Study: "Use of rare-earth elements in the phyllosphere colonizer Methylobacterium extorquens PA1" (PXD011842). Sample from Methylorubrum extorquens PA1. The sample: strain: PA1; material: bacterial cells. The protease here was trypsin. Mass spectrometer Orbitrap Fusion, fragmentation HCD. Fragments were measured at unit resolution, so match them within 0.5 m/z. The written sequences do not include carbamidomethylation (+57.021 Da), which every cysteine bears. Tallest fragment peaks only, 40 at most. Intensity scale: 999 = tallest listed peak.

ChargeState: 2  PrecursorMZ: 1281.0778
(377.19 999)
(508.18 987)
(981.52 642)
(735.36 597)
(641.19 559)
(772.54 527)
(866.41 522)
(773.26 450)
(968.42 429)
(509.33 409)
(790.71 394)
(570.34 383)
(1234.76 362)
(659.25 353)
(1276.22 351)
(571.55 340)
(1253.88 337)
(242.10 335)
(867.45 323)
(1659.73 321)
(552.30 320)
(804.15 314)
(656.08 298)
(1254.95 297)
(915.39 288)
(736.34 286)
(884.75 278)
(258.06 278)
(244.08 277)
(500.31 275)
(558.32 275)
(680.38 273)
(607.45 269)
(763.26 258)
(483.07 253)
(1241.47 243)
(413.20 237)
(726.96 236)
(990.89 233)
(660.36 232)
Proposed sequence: SAQETAAMLTTFNDVDMGAVMAMR
Match confidence: good, 90%
PTMs: none
Formula: C105H173N29O37S4
Monoisotopic mass: 2560.1430 Da
Precursor mass error: -0.8 ppm
Bonds covered: 7 of 23
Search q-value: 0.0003
Observed mass: 2560.141 Da
Fragment ions: 377.19 y3 | 500.31 b5-NH3 | 508.18 y4 | 509.33 y4+i | 570.34 b6-H2O | 607.45 y5 | 659.25 b7 | 735.36 y7 | 736.34 y7+i | 773.26 b8-NH3 | 866.41 y8 | 867.45 y8+i | 981.52 y9